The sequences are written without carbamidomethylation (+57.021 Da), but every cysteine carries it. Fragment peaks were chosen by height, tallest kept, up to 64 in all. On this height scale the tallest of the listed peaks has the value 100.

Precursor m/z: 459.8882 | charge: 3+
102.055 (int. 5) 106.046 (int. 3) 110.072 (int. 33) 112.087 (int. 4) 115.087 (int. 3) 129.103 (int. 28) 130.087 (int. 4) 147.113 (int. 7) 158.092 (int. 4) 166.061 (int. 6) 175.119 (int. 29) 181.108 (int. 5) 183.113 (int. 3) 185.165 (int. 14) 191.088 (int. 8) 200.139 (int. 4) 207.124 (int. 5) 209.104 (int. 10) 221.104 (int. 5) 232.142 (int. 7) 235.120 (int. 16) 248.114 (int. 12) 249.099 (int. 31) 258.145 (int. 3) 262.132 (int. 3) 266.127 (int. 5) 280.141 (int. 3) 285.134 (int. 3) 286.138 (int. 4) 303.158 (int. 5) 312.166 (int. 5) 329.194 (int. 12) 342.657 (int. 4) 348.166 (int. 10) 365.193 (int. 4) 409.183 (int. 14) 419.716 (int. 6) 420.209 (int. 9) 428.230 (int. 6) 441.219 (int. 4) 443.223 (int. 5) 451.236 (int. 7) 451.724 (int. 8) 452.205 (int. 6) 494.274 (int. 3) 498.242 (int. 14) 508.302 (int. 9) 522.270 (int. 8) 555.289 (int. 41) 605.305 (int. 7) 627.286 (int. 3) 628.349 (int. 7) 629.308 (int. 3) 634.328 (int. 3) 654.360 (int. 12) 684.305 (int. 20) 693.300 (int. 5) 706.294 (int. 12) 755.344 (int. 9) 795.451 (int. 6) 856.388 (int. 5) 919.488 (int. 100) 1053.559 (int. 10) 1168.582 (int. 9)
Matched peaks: y(1) at 175.119; y(3) at 441.219; y(4) at 498.242; y(5) at 627.286; y(6) at 684.305; y(6)^2 at 342.657; y(7) at 755.344; y(8) at 856.388; b(2) at 209.104; b(3) at 280.141; b(4) at 409.183; b(5) at 522.270; y(1)-17 at 158.092; b(3)-18 at 262.132; b(6)-18 at 605.305; b(6)-18^2 at 303.158; a(2) at 181.108; a(5) at 494.274; immonium E at 102.055; immonium H at 110.072; immonium R-17 at 112.087
Proposed peptide: HAAELTAGEGHER - 0.99
Mass error: -0.4 ppm; Share of listed intensity explained: 29%; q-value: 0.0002; Protein: Tetracycline repressor protein class H (tetR1, A0ABY3YRQ8); Protein's organism: Streptomyces rimosus; Neutral mass: 1376.643 Da; Residues whose order the peaks leave open: H1-A2, H11-E12

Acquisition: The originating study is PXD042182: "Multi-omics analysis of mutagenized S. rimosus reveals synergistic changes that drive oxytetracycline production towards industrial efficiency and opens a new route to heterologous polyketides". The origin of the sample is Streptomyces rimosus subsp. rimosus. Sample details: material: cells. enzyme=trypsin. What were the spectra measured on? Q Exactive HF. Fragment peaks have been charge-reduced to 1+ wherever their charge could be determined.